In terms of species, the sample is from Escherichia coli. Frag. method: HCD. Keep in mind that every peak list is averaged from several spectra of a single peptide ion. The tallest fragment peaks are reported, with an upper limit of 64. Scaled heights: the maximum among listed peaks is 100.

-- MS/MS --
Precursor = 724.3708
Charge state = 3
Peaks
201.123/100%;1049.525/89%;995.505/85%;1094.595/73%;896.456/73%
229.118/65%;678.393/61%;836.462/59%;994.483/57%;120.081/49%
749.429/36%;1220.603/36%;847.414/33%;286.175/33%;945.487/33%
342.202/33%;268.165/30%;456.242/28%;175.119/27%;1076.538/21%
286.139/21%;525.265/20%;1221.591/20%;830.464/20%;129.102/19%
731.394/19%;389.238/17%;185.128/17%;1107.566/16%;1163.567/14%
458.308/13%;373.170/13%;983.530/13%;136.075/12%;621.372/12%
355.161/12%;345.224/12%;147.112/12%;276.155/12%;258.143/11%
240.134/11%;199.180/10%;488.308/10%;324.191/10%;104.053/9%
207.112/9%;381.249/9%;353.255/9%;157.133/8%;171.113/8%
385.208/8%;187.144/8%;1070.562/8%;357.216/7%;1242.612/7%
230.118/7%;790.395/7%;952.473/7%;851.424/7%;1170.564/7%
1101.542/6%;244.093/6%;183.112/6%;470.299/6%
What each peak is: 175.119 (y1), 345.224 (y3), 458.308 (y4), 621.372 (y5), 678.393 (y6), 749.429 (y7), 836.462 (y8), 983.530 (y9), 1070.562 (y10), 1242.612 (y12), 258.143 (b2), 357.216 (b3), 470.299 (b4), 1101.542 (b11), 240.134 (b2-H2O), 385.208 (b7-H2O++), 456.242 (b9-H2O++), 1170.564 (b12-H2O), 244.093 (AGD internal), 120.081 (immonium F), 136.075 (immonium Y)
Best hit: EKVIDTTAAGDSFSAGYLAVR, 0.99
PTMs: none; Molecular formula: C95H151N25O33; Monoisotopic mass: 2170.0906 Da; Explained intensity: 26%; Bond coverage: 13 of 20; From protein: 2-dehydro-3-deoxygluconokinase (kdgK, P37647); Taxon: Escherichia coli